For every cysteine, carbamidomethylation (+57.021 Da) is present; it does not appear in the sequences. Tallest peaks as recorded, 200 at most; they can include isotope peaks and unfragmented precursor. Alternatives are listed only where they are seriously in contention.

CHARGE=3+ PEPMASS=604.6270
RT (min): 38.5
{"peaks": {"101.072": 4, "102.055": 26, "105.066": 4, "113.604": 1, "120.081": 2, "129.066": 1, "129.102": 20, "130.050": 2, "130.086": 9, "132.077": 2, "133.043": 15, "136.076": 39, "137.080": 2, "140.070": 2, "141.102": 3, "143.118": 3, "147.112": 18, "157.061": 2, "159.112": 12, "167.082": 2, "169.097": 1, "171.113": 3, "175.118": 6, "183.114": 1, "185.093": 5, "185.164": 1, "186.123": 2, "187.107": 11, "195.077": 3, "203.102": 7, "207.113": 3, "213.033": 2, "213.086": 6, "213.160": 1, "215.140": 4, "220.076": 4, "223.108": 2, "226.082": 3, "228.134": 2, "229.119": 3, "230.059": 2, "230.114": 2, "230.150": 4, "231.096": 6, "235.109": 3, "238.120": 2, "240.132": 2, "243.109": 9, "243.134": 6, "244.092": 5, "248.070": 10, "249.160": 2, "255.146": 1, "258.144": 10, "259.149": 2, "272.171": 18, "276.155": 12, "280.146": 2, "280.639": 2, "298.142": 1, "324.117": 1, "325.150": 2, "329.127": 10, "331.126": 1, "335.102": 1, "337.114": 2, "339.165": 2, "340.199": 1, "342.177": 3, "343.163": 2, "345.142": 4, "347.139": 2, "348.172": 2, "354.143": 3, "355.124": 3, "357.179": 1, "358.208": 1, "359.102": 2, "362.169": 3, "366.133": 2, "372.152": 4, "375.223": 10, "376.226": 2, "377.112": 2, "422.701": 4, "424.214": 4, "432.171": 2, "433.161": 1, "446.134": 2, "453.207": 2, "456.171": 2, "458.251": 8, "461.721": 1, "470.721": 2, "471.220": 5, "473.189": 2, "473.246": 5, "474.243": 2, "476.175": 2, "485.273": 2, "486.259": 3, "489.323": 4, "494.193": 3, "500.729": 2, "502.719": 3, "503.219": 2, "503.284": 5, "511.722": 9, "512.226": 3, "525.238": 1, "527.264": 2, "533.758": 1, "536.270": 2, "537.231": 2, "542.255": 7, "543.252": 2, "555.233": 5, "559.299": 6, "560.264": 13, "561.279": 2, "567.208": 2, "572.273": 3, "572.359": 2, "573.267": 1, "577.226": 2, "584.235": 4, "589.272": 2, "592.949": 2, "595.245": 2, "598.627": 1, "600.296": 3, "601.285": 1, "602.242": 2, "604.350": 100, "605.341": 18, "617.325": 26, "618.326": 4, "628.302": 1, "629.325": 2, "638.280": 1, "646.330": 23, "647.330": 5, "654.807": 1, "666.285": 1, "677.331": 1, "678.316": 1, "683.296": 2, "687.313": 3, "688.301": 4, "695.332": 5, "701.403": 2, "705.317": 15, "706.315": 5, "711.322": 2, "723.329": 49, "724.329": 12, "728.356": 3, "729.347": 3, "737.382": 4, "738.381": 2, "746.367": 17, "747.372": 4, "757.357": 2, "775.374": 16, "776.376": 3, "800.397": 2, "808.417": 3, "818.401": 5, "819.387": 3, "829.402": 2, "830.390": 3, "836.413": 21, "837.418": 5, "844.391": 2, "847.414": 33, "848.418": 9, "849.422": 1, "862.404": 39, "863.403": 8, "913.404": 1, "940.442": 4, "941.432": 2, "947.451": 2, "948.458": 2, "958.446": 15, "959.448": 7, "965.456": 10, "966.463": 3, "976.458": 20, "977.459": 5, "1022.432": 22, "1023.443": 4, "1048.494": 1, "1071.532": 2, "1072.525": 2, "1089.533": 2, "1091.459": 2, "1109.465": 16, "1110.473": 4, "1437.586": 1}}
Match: KTQDSYLETENQVEK
Certainty: 99%
Explained intensity: 50%; Cleavages seen: 12 of 14; Order taken from the database: K1-T2, D4-S5
Fragment assignments:
  723.329 b6
  136.076 Imm-Y
  847.414 y7
  617.325 y5
  102.055 Imm-E
  836.413 b7
  129.102 y1-H2O
  976.458 y8
  147.112 y1
  746.367 y6
  958.446 y8-H2O
  705.317 b6-H2O
  560.264 b5
  724.329 b6 iso1
  276.155 y2
  375.223 y3
  258.144 y2-H2O
  965.456 b8
  130.086 y1-NH3
  848.418 y7 iso1
  243.109 int. NQ
  542.255 b5-H2O
  959.448 y8-H2O iso1
  203.102 int. ET-CO
  213.086 int. ET-H2O
  231.096 int. ET
  243.134 int. LE
  818.401 b7-H2O
  837.418 b7 iso1
  244.092 int. QD
  503.284 y4
  977.459 y8 iso1
  706.315 b6-H2O iso1
  471.220 int. ENQV
  695.332 a6
  215.140 int. LE-CO
  345.142 int. TQD
  747.372 y6 iso1
  101.072 Imm-Q
  424.214 y7²⁺
  372.152 int. ENQ
  618.326 y5 iso1
  230.150 b2
  486.259 y4-NH3
  966.463 b8 iso1
  808.417 a7
  600.296 y5-NH3
  728.356 y6-H2O
  342.177 int. NQV
  729.347 y6-NH3
  819.387 b7-NH3
  362.169 b6²⁺
  229.119 int. VE
  354.143 int. ENQ-H2O
  830.390 y7-NH3
  230.114 int. TQ
  228.134 int. QV
  536.270 y9-H2O²⁺
  1089.533 y9
  829.402 y7-H2O
  432.171 int. TQDS
  948.458 b8-H2O iso1
  259.149 y2-H2O iso1
  485.273 y4-H2O
  137.080 Imm-Y iso1
  280.639 b5²⁺
  376.226 y3 iso1
  947.451 b8-H2O
  589.272 b10-H2O²⁺
  1071.532 y9-H2O
  339.165 int. QVE-H2O
  331.126 int. QDS
  1048.494 b9-H2O
  598.627 prec-H2O³⁺
  358.208 b3
  533.758 b9²⁺
  849.422 y7 iso2
  340.199 b3-H2O
  357.179 int. QVE
  525.238 b9-NH3²⁺
Likely interfering peptide: VSCSESTWPR, charge 2, m/z 604.77; its peaks: y1 175.118, b2 187.107, y2 272.171, b3 347.139, y3 458.251, y4 559.299, y5 646.330, y6 775.374, y7 862.404, y8 1022.432, y9 1109.465

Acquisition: The biological material was derived from Marchantia polymorpha. Sample details: run type: fraction series; material: thallus with rhizoids; pooled conditions: Tak-1, Tak-2, Mpfer-1, Mpmri-1; extract: strong cation exchange fractionation; fraction: SCX fraction 6. Peptides were generated by digestion with trypsin. These are HCD spectra acquired on Q Exactive Plus.